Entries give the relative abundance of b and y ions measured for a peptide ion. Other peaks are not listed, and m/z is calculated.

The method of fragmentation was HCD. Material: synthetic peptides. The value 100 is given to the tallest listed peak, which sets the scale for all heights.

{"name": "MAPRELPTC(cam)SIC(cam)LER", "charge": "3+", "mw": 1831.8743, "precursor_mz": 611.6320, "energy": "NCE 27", "mass": [815.906, 577.276, 777.392, 698.365, 937.423, 690.360, 851.424, 568.265, 203.085, 896.466, 417.246, 175.119, 1038.471, 398.213, 469.215, 1143.529, 349.686, 448.737, 289.142, 1135.523, 345.684, 304.162, 572.268, 519.739, 585.281, 528.752, 767.379, 1056.496, 389.200, 1256.613, 624.807, 1377.650, 708.825, 628.810], "I": [100, 76, 59, 46, 29, 27, 24, 22, 21, 16, 15, 13, 11, 10, 9, 8, 8, 8, 8, 7, 7, 7, 7, 6, 6, 6, 3, 2, 2, 2, 1, 1, 1, 1], "annotation": ["y13^2+", "y4", "y6", "b6", "y7", "y5", "y14^2+", "y9^2+", "b2", "b8", "y3", "y1", "y8", "b7^2+", "y7^2+", "b10", "b6^2+", "b8^2+", "y4^2+", "y9", "y5^2+", "y2", "b10^2+", "y8^2+", "b5", "b9^2+", "y12^2+", "b9", "y6^2+", "b11", "y10^2+", "y11", "b12^2+", "b11^2+"]}

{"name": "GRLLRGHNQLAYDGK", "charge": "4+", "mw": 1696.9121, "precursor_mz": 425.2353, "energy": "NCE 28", "mass": [516.794, 344.865, 553.262, 452.765, 204.134, 395.743, 482.225, 319.161, 608.855, 302.179, 573.336, 666.346, 382.560, 147.113, 406.239, 498.936, 241.616, 690.386, 264.165, 327.214, 277.134, 333.676, 298.703, 653.421, 794.404], "I": [100, 82, 56, 50, 50, 47, 35, 29, 23, 20, 19, 13, 11, 11, 4, 4, 3, 2, 2, 2, 2, 1, 1, 1, 1], "annotation": ["b9^2+", "b9^3+", "y5", "b8^2+", "y2", "b7^2+", "y4", "y3", "b11^2+", "b8^3+", "b10^2+", "y6", "b10^3+", "y1", "b11^3+", "b13^3+", "y4^2+", "b12^2+", "b7^3+", "b3", "y5^2+", "y6^2+", "b5^2+", "b6", "y7"]}

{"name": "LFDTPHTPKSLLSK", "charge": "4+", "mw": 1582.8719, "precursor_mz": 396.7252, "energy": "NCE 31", "mass": [554.330, 772.493, 147.113, 234.145, 505.803, 873.540, 662.367, 347.229, 547.345, 437.274, 386.750, 604.854, 369.889, 1010.599, 460.313, 258.169, 490.937, 403.571, 261.160, 675.440], "I": [100, 91, 81, 71, 51, 48, 46, 36, 34, 23, 21, 20, 17, 15, 13, 7, 7, 6, 6, 6], "annotation": ["y10^2+", "y7", "y1", "y2", "y9^2+", "y8", "y12^2+", "y3", "y5", "y8^2+", "y7^2+", "y11^2+", "y10^3+", "y9", "y4", "y7^3+", "y13^3+", "y11^3+", "b2", "y6"]}

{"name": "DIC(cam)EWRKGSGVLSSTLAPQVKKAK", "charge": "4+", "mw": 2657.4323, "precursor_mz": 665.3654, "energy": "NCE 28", "mass": [399.763, 798.520, 810.781, 838.907, 435.282, 869.557, 895.449, 229.118, 930.967, 757.438, 147.113, 573.408, 629.380, 389.149, 701.351, 714.423, 685.922, 474.340, 218.150, 346.245, 644.809, 701.467, 788.383, 744.867, 518.192, 838.116, 860.372, 542.348, 491.824, 835.994, 814.437, 982.641, 585.864, 496.914, 1043.523, 763.967, 704.271, 566.764, 595.275, 523.248], "I": [100, 86, 41, 35, 19, 16, 15, 13, 13, 13, 13, 12, 12, 11, 11, 10, 10, 9, 9, 8, 8, 7, 7, 6, 6, 6, 6, 5, 4, 4, 4, 4, 4, 3, 3, 3, 2, 2, 2, 1], "annotation": ["y7^2+", "y7", "y22^3+", "b15^2+", "y8^2+", "y8", "b16^2+", "b2", "b17^2+", "y21^3+", "y1", "y5", "y12^2+", "b3", "b12^2+", "y20^3+", "y13^2+", "y4", "y2", "y3", "b11^2+", "y6", "b14^2+", "b13^2+", "b4", "b23^3+", "b6", "y10^2+", "y9^2+", "y17^2+", "b22^3+", "y9", "y11^2+", "b13^3+", "b19^2+", "y15^2+", "b5", "b9^2+", "b10^2+", "b8^2+"]}

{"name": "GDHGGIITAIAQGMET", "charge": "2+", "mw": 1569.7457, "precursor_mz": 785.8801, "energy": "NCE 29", "mass": [935.495, 822.410, 596.309, 650.326, 1006.532, 537.242, 1134.590, 1191.612, 751.373, 565.229, 249.108, 468.251, 636.266, 1322.652, 424.158, 120.066, 503.769, 411.709, 310.115, 380.149], "I": [100, 74, 63, 54, 51, 43, 39, 28, 25, 24, 22, 19, 18, 17, 14, 14, 14, 10, 8, 7], "annotation": ["b10", "b9", "b13^2+", "b7", "b11", "b6", "b12", "b13", "b8", "y5", "y2", "b10^2+", "y6", "b14", "b5", "y1", "b11^2+", "b9^2+", "b3", "y3"]}